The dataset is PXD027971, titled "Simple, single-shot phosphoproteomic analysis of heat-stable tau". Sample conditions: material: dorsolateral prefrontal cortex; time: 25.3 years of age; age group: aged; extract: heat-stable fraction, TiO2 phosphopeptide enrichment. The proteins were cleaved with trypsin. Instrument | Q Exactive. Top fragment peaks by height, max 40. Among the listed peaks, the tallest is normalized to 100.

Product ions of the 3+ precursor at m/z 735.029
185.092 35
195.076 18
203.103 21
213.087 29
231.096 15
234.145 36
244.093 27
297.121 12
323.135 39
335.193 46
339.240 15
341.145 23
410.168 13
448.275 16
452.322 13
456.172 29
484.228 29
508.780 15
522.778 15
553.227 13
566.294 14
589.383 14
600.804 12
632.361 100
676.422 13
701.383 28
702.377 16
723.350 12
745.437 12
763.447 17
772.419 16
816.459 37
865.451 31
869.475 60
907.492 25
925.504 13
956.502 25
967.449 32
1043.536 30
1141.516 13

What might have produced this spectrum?
1. ETQDPLKLHSSPAS[+79.9663]PSLTSK, probability 0.99

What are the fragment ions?
185.092 -> SP internal, 203.103 -> a2, 213.087 -> b2-H2O, 231.096 -> b2, 234.145 -> y2, 244.093 -> QD internal, 335.193 -> y3, 339.240 -> PLK internal, 341.145 -> b3-H2O, 448.275 -> y4, 452.322 -> PLKL internal, 456.172 -> b4-H2O, 484.228 -> y9^2, 522.778 -> b9-H2O^2, 553.227 -> b5-H2O, 566.294 -> b10-H2O^2, 589.383 -> PLKLH internal, 632.361 -> y6, 701.383 -> y7-H3PO4, 772.419 -> y8-H3PO4, 816.459 -> y16-H3PO4^2, 865.451 -> y16^2, 869.475 -> y9-H3PO4, 907.492 -> b8-H2O, 925.504 -> b8, 956.502 -> y10-H3PO4, 967.449 -> y9, 1043.536 -> y11-H3PO4, 1141.516 -> y11